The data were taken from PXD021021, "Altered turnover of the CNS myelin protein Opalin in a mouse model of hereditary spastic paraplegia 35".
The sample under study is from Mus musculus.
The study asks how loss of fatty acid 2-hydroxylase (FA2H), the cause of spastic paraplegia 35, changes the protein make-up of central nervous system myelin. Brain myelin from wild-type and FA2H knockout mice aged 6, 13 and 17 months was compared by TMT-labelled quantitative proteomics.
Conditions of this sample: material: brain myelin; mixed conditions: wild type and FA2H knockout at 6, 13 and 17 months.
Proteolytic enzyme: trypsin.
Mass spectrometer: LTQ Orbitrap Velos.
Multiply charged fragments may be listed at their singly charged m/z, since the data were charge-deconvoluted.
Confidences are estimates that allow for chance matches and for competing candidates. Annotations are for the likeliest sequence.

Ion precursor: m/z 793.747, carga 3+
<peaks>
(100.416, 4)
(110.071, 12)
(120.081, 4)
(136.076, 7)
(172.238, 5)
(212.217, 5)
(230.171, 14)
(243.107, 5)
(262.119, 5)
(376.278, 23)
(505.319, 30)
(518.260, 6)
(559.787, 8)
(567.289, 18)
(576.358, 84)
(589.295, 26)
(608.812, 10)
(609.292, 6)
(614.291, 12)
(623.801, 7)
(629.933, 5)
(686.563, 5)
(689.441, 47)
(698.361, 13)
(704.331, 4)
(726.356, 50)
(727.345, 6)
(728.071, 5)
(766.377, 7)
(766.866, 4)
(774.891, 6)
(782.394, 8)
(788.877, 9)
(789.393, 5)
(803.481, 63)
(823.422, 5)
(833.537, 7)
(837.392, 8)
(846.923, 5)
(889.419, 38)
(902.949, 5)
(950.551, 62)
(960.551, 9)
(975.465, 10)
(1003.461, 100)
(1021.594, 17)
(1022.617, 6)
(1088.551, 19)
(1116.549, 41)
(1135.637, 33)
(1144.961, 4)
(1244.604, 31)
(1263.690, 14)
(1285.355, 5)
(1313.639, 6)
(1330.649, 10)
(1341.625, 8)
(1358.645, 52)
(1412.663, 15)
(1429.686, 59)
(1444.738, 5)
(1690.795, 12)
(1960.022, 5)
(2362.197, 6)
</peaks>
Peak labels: 376.278 y1, 505.319 y2, 576.358 y3, 689.441 y4, 803.481 y5, 950.551 y6, 1021.594 y7, 1135.637 y8, 1263.690 y9, 518.260 b2, 589.295 b3, 726.356 b4, 889.419 b5, 1003.461 b6, 1116.549 b7, 1244.604 b8, 1358.645 b9, 1429.686 b10, 788.877 b11²⁺, 1690.795 b12, 614.291 b8-NH3²⁺, 1341.625 b9-NH3, 1412.663 b10-NH3, 837.392 b12-NH3²⁺, 698.361 a4, 975.465 a6, 1088.551 a7, 1330.649 a9, 243.107 internal QN, 262.119 internal FN, 110.071 H immonium, 120.081 F immonium, 136.076 Y immonium, 230.171 cleaved tag
Suggested sequence: (tmt)-C(pam)NAHYNLQNAFNLAEK(tmt)
Estimated probability: 99%
Explained intensity: 84%
Species: Mus musculus
Precursor neutral mass: 2378.219 Da
Stretches of unproven order: C1-N2